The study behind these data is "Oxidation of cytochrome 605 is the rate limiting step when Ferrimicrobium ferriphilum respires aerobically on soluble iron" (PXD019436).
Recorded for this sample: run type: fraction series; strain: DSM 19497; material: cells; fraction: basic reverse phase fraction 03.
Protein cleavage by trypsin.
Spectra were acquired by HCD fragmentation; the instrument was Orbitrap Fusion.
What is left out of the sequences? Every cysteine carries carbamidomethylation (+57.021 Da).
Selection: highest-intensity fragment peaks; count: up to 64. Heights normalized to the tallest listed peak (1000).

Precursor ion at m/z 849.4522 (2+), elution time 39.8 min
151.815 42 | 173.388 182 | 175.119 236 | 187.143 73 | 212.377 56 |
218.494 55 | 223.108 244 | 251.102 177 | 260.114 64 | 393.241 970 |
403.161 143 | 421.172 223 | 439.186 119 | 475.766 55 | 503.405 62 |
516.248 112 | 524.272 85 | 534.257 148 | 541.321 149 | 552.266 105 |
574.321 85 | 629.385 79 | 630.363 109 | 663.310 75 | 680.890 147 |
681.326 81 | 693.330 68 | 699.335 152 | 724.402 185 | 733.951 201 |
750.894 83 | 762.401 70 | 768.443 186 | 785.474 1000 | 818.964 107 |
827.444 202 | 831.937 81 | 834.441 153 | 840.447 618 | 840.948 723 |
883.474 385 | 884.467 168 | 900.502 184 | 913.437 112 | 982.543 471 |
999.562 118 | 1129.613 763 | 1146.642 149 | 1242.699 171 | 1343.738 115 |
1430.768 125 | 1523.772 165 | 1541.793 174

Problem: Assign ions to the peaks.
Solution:
175.12	y1
785.47	y6
900.50	y7
999.56	y8
1146.64	y9
630.36	y10²⁺
680.89	y11²⁺
724.40	y12²⁺
251.10	b2
439.19	b4
552.27	b5
699.34	b6
913.44	b8
1523.77	b13
762.40	b13²⁺
541.32	y4-NH3
768.44	y6-NH3
883.47	y7-NH3
982.54	y8-NH3
1129.61	y9-NH3
1242.70	y10-NH3
1343.74	y11-NH3
1430.77	y12-NH3
421.17	b4-H2O
534.26	b5-H2O
681.33	b6-H2O
223.11	a2
524.27	a5
840.45	precursor-H2O²⁺
840.95	precursor-NH3²⁺

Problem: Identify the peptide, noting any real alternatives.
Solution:
* SYSTLFVDNILNRR, probability 0.99